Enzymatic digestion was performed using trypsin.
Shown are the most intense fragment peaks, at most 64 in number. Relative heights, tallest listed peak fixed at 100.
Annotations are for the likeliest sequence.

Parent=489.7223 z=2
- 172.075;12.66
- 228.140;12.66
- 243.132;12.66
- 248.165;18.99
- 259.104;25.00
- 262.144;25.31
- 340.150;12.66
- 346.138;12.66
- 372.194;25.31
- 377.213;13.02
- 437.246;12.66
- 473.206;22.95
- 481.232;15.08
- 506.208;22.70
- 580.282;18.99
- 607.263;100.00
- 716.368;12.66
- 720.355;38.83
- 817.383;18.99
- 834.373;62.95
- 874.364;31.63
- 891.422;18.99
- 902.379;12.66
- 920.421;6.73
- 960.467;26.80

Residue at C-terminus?
K, lysine.

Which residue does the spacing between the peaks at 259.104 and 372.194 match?
The gap equals 113.090 and corresponds to leucine or isoleucine (L/I), which has a residue mass of 113.084.

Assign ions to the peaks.
internal GN at 172.075, internal NL at 228.140, b3 at 259.104, y2 at 262.144, b4 at 372.194, p-17^2 at 481.232, y4 at 506.208, y5 at 607.263, y6 at 720.355, y7-17 at 817.383, y7 at 834.373, y8-17 at 874.364, y8 at 891.422

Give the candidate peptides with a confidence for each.
  SGNLTEDDK: secure, 99%

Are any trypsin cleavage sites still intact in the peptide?
None were missed.

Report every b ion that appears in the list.
b3 and b4.

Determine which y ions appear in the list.
y2, y4, y5, y6, y7 and y8.